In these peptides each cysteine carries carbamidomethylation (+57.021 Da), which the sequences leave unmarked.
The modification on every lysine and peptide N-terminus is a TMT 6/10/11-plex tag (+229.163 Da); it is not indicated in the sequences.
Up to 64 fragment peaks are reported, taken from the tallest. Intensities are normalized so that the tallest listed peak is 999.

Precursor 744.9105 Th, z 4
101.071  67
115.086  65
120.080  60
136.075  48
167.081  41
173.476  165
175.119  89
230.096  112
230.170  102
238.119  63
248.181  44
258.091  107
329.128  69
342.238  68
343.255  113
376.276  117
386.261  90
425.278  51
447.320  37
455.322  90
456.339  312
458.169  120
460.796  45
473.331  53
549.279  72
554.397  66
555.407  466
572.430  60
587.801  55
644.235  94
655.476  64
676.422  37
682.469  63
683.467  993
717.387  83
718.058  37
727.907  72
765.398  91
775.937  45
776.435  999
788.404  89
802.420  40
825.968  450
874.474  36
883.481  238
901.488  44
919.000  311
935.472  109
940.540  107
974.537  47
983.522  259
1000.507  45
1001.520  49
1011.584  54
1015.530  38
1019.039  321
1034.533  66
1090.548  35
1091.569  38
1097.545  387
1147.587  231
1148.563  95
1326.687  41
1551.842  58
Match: LIVQPCAEADVPKPPVEEELER [0.99]
Molecular formula: C126[13C]8H220N30[15N]2O41S
Calculated monoisotopic mass: 2975.6044 Da
Error: +2.9 ppm
Bond coverage: 13 of 21
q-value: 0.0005
Protein: PB1 domain-containing protein (CHLRE_10g430501v5, A0A2K3D9U2)
Observed mass: 2975.613 Da
Assignments: [(175.119, "y(1) +R"), (1097.545, "y(9)"), (549.279, "y(9)(2+)"), (727.907, "y(10)(2+) +K"), (776.435, "y(11)(2+) +P"), (825.968, "y(12)(2+) +V"), (883.481, "y(13)(2+) +D"), (919.000, "y(14)(2+) +A"), (983.522, "y(15)(2+) +E"), (1019.039, "y(16)(2+) +A"), (1147.587, "y(18)(2+) +PC"), (765.398, "y(18)(3+)"), (343.255, "b(1) +L"), (456.339, "b(2) +I"), (555.407, "b(3) +V"), (683.467, "b(4) +Q"), (940.540, "b(6) +PC"), (1011.584, "b(7) +A"), (1326.687, "b(10) +EAD"), (874.474, "y(13)-H2O(2+)"), (1090.548, "y(17)-NH3(2+)"), (230.096, "internal PC-CO"), (258.091, "internal PC"), (329.128, "internal PCA"), (455.322, "internal PK"), (458.169, "internal PCAE"), (644.235, "internal PCAEAD"), (101.071, "immonium Q"), (230.170, "tag ion")]

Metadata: Origin (species): Chlamydomonas reinhardtii. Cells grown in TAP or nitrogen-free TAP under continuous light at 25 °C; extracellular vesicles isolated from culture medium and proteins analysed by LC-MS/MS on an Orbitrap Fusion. Sample conditions: material: extracellular vesicles from culture medium. enzyme=trypsin. Data were collected with HCD fragmentation on Orbitrap Fusion.